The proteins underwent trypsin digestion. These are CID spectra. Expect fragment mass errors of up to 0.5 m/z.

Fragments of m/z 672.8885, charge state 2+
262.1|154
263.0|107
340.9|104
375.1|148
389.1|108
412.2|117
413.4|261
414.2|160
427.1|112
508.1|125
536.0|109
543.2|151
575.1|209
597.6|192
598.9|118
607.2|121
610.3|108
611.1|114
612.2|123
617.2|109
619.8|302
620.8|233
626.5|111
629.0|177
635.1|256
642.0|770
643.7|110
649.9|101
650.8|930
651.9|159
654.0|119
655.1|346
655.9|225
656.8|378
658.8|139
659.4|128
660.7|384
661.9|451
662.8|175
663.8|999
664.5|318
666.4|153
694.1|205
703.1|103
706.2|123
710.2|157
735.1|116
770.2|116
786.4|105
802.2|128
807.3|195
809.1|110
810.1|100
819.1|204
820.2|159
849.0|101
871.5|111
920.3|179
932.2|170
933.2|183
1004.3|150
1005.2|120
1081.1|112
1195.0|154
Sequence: NLIAMVQTVISR
Reliability: 99%
Modified residues: none; Molecular formula: C58H105N17O17S; Calculated monoisotopic mass: 1343.7595 Da; Share of listed intensity explained: 29%; Bond coverage: 7 of 11; Order taken from the database: N1-I3, T8-V9, S11-R12
Annotated peaks:
262.1|154 y2
263.0|107 ?
340.9|104 b3
375.1|148 y3
389.1|108 ?
412.2|117 b4
413.4|261 ?
414.2|160 ?
427.1|112 ?
508.1|125 ?
536.0|109 ?
543.2|151 b5
575.1|209 y5
597.6|192 ?
598.9|118 ?
607.2|121 ?
610.3|108 ?
611.1|114 ?
612.2|123 ?
617.2|109 ?
619.8|302 ?
620.8|233 ?
626.5|111 ?
629.0|177 ?
635.1|256 ?
642.0|770 b6
643.7|110 ?
649.9|101 ?
650.8|930 ?
651.9|159 ?
654.0|119 ?
655.1|346 ?
655.9|225 ?
656.8|378 ?
658.8|139 ?
659.4|128 ?
660.7|384 ?
661.9|451 ?
662.8|175 ?
663.8|999 parent-H2O^2
664.5|318 parent-NH3^2
666.4|153 ?
694.1|205 ?
703.1|103 y6
706.2|123 ?
710.2|157 ?
735.1|116 ?
770.2|116 b7
786.4|105 ?
802.2|128 y7
807.3|195 ?
809.1|110 ?
810.1|100 ?
819.1|204 ?
820.2|159 ?
849.0|101 ?
871.5|111 ?
920.3|179 ?
932.2|170 ?
933.2|183 y8
1004.3|150 y9
1005.2|120 y9 M+1
1081.1|112 ?
1195.0|154 ?